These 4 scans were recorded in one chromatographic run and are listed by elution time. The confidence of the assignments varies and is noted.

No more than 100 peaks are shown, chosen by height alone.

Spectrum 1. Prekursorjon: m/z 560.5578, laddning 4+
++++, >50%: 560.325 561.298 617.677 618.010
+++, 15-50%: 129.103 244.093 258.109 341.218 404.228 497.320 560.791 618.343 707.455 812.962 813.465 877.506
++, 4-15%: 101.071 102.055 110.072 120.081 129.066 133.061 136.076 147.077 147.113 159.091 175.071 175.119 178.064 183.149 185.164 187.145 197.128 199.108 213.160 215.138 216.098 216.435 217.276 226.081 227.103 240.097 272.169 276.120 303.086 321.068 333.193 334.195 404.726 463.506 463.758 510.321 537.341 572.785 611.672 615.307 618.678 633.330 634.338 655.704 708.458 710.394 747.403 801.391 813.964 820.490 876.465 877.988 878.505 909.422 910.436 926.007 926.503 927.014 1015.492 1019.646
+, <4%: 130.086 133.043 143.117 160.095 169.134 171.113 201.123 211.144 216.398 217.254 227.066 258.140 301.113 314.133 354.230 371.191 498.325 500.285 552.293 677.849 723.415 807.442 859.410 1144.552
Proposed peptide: SSTLPESFENKPSKPIPKPR - very strong
Peak labels:
175.119 y1
272.169 y2
497.320 y4
707.455 y6
354.230 y6++
1019.646 y9
510.321 y9++
812.962 y14++
926.007 y16++
617.677 y16+++
175.071 b2
276.120 b3
615.307 b6
258.109 b3-H2O
371.191 b4-H2O
147.077 a2
314.133 PES internal
102.055 imm E
120.081 imm F
498.325 y4 iso1
618.010 y16+++ iso1
618.343 y16+++ iso2
618.678 y16+++ iso3
708.458 y6 iso1
813.465 y14++ iso1
813.964 y14++ iso2
926.503 y16++ iso1

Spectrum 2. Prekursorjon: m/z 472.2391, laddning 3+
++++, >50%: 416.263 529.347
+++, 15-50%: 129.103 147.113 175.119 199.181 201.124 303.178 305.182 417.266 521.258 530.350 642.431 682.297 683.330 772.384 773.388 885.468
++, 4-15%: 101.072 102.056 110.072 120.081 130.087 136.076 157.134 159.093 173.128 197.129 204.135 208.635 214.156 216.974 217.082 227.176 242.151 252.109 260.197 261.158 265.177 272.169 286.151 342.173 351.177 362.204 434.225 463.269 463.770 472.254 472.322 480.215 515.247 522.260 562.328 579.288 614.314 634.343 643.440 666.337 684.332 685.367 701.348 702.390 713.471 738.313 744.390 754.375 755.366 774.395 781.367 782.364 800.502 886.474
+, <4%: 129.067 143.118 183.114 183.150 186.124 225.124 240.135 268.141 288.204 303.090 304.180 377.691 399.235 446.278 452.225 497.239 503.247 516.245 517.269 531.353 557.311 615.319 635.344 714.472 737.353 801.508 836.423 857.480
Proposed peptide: DLNHVCVISETGK - very strong
Peak labels:
147.113 y1
204.135 y2
305.182 y3
434.225 y4
521.258 y5
634.343 y6
836.423 y8
579.288 b5
682.297 b6
781.367 b7
129.103 y1-H2O
130.087 y1-NH3
186.124 y2-H2O
503.247 y5-H2O
201.124 a2
351.177 NHV internal
102.056 imm E
110.072 imm H
522.260 y5 iso1
635.344 y6 iso1
782.364 b7 iso1

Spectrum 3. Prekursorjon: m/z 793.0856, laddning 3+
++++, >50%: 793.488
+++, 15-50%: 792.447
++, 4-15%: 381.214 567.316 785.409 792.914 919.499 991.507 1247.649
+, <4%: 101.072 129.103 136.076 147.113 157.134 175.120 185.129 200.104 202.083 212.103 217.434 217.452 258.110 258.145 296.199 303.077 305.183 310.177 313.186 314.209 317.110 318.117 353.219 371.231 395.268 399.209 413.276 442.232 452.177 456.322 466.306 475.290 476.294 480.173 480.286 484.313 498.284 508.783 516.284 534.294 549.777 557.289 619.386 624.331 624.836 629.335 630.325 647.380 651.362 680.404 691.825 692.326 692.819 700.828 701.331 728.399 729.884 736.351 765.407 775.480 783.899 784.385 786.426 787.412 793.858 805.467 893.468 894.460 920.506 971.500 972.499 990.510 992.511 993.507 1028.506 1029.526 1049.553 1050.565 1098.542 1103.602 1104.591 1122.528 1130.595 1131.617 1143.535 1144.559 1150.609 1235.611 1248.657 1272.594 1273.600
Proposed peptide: STAR[Dimethyl]FTLNPNPTGVQNPHIER - moderate
Peak labels:
175.120 y1
651.362 y5
765.407 y6
893.468 y7
1049.553 y9
1150.609 y10
1247.649 y11
624.331 y11++
729.884 y13++
805.467 b7
919.499 b8
508.783 b9++
1130.595 b10
516.284 y9-H2O++
557.289 b10-NH3++
787.412 parent-NH3+++
258.145 TGV internal
101.072 imm Q
624.836 y11++ iso1
920.506 b8 iso1
1050.565 y9 iso1
1248.657 y11 iso1

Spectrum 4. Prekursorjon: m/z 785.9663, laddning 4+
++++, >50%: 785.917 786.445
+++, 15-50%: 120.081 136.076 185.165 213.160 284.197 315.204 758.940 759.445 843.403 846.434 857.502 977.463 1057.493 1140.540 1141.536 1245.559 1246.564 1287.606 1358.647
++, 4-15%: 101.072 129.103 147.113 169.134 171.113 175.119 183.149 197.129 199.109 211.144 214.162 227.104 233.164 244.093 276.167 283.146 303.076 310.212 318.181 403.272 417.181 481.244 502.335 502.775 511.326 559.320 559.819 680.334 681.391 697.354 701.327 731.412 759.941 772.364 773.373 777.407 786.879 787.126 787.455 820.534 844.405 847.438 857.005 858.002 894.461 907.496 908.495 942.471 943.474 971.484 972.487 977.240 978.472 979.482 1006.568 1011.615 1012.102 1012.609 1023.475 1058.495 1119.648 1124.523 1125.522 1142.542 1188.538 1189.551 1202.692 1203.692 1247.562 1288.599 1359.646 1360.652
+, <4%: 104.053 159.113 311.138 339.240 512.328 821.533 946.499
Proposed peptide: IVPEPLKN[Deamidated]QVPIVPVPLKDQDPLVPVPAK - moderate or IVPEPLKNQ[Deamidated]VPIVPVPLKDQDPLVPVPAK - very weak
Peak labels, assuming the first:
147.113 y1
315.204 y3
511.326 y5
820.534 y8
758.940 y14++
857.005 y16++
1011.615 y19++
213.160 b2
310.212 b3
1119.648 b10
129.103 y1-H2O
185.165 a2
339.240 PLK internal
697.354 PLKDQD internal
101.072 imm Q
214.162 b2 iso1
512.328 y5 iso1
759.445 y14++ iso1
759.941 y14++ iso2
821.533 y8 iso1
857.502 y16++ iso1
858.002 y16++ iso2

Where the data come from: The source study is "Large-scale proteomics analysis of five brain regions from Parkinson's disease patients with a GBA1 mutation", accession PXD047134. Biological source: Homo sapiens. Conditions of this sample: material: brain tissue; clinical group: idiopathic Parkinson's disease. enzyme=trypsin. Which instrument and fragmentation? Q Exactive HF and HCD.